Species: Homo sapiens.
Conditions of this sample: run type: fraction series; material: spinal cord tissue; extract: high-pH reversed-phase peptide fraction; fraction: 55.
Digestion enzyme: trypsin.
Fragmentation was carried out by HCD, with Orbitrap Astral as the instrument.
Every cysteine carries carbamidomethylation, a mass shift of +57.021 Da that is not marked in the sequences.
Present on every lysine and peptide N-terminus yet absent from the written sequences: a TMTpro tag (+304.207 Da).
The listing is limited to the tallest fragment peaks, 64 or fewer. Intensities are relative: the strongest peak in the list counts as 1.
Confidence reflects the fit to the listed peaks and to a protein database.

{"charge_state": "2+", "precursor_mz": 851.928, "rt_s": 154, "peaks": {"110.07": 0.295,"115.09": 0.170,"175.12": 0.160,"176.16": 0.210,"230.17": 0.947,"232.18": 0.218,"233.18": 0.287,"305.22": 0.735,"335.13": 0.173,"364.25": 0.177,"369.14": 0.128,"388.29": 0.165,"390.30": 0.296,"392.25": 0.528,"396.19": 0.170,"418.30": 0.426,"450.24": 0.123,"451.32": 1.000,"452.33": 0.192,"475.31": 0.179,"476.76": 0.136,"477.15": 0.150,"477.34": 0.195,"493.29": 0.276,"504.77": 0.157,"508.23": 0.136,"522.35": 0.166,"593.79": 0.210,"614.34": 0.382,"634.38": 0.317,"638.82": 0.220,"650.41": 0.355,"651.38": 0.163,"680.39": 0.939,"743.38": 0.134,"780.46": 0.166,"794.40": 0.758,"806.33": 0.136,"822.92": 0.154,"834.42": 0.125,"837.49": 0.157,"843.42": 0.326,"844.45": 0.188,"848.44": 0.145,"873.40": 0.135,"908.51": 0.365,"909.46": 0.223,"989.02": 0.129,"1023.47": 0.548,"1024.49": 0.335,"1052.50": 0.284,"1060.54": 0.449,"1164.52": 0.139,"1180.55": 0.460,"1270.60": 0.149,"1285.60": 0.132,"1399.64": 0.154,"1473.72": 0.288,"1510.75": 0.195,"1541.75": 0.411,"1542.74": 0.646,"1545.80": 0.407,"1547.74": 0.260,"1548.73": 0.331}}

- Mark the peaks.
  whole tag 305.22
a1 364.25
b1 392.25
y1 451.32
b2 493.29
a3 651.38
y3 680.39
b4 794.40
prec-NH3++ 843.42
y5 909.46
b6 1023.47
y6 1024.49

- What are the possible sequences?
  STWDNDNDK (high, 99%)

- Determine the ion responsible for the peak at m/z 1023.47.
  The ion b6 gives the peak at m/z 1023.47; it corresponds to the first 6 residues (STWDND), charge 1+.

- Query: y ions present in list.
  y1, y3, y5 and y6.

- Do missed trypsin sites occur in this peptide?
  Zero missed sites.